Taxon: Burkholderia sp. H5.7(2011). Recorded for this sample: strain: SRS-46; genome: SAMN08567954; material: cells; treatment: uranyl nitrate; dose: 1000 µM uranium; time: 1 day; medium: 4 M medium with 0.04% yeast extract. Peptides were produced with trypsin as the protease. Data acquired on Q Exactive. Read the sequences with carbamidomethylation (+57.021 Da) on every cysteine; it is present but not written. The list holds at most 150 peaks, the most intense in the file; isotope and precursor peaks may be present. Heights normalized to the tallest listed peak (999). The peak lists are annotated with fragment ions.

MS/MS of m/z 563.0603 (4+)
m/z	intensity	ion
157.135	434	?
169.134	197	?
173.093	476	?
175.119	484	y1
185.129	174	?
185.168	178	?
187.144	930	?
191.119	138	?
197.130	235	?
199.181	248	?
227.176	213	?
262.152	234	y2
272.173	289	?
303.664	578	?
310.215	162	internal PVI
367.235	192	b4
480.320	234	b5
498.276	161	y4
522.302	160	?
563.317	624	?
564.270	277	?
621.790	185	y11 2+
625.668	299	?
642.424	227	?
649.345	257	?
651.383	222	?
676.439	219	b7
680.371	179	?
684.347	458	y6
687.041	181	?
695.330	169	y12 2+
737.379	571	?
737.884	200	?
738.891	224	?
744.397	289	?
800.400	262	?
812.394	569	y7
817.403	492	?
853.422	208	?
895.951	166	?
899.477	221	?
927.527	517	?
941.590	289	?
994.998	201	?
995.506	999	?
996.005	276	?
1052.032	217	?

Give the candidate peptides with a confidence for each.
  LGPVIPVLAFDSVEQGEHVSR (0.90)

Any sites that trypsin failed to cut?
None were missed.

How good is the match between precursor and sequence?
The deviation from the calculated m/z of 563.0536 is +11.9 ppm.